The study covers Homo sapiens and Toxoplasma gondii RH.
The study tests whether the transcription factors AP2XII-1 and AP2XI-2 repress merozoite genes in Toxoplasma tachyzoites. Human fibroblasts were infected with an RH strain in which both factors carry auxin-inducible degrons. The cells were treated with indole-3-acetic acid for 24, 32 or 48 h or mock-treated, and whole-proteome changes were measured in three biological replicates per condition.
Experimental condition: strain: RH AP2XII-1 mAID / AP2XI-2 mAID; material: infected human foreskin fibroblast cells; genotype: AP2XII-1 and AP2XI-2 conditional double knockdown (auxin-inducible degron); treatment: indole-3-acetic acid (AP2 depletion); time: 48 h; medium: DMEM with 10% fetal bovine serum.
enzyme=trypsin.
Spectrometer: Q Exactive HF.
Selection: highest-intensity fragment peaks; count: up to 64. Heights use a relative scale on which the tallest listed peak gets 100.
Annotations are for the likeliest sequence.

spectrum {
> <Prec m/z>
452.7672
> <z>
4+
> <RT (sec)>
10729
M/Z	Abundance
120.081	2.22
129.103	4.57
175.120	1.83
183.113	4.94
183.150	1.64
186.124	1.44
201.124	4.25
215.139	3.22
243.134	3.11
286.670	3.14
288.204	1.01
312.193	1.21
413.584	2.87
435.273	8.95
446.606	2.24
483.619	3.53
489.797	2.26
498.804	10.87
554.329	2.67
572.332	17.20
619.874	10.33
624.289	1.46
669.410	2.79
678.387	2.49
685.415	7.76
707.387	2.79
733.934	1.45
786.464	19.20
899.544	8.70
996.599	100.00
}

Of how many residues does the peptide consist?
16 residues long.

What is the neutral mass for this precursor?
1807.040 Da [(m/z − 1.00728) × 4].

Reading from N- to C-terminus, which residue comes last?
Arginine, written R.

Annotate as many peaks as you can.
m/z 175.120: y1 +R
m/z 288.204: y2 +L
m/z 435.273: y3 +F
m/z 572.332: y4 +H
m/z 286.670: y4++
m/z 685.415: y5 +I
m/z 786.464: y6 +T
m/z 899.544: y7 +L
m/z 996.599: y8 +P
m/z 498.804: y8++
m/z 619.874: y11++ +GGK
m/z 413.584: y11+++
m/z 669.410: y12++ +V
m/z 446.606: y12+++
m/z 733.934: y13++ +E
m/z 489.797: y8-H2O++
m/z 678.387: b13-H2O++
m/z 201.124: a2
m/z 186.124: int(GK)
m/z 215.139: int(LT)
m/z 243.134: int(LE)
m/z 312.193: int(PLT)
m/z 120.081: Imm-F

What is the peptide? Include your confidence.
EVLEVGGKPLTIHFLR (prob. 99%)

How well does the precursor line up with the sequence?
From the calculated m/z, 452.7662, an error of +2.3 ppm follows.